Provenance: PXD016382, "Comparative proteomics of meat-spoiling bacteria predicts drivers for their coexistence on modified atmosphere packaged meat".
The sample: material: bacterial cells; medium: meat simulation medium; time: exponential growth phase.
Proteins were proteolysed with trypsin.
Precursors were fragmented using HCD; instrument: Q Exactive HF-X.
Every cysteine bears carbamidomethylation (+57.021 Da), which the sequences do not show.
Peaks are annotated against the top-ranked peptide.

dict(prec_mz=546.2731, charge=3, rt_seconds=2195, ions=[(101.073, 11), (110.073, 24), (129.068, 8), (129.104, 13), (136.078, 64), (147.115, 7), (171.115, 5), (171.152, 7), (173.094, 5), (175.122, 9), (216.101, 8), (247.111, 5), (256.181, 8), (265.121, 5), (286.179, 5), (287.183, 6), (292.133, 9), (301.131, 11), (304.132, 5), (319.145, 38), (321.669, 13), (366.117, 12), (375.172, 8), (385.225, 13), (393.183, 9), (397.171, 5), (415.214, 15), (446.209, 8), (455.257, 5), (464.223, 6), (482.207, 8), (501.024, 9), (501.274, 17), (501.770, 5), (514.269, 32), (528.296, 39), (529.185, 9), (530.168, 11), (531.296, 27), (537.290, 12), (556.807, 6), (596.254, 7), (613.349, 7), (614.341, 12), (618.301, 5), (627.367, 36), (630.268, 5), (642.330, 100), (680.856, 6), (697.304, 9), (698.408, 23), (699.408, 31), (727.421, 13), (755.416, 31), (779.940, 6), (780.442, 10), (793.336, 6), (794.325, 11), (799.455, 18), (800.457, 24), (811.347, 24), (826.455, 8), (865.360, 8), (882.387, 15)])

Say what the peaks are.
y2 = 319.145 | y3 = 482.207 | y4 = 596.254 | y5 = 697.304 | y6 = 811.347 | y7 = 882.387 | b2 = 256.181 | b3 = 385.225 | b4 = 514.269 | b5 = 642.330 | b5(2+) = 321.669 | b6 = 755.416 | b7 = 826.455 | y2-18 = 301.131 | y6-18 = 793.336 | y6-17 = 794.325 | y6-18(2+) = 397.171 | y7-17 = 865.360 | a6 = 727.421 | internal-NT = 216.101 | immonium Q = 101.073 | immonium H = 110.073 | immonium Y = 136.078

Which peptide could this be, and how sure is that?
RVEEQLANTNYHY
Confidence in the match: 99%
Next best: nothing close

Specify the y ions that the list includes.
y2, y3, y4, y5, y6 and y7.

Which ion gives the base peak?
The peak at m/z 642.330 comes from b5, that is, the first 5 residues (RVEEQ), charge 1+.

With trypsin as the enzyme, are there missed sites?
missed=1; after R1.

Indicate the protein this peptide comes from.
Septation ring formation regulator EzrA (CNY62_09255, A0A291KI27, Brochothrix thermosphacta), residues 570 to 582; it is shared, with other genes numbering 1.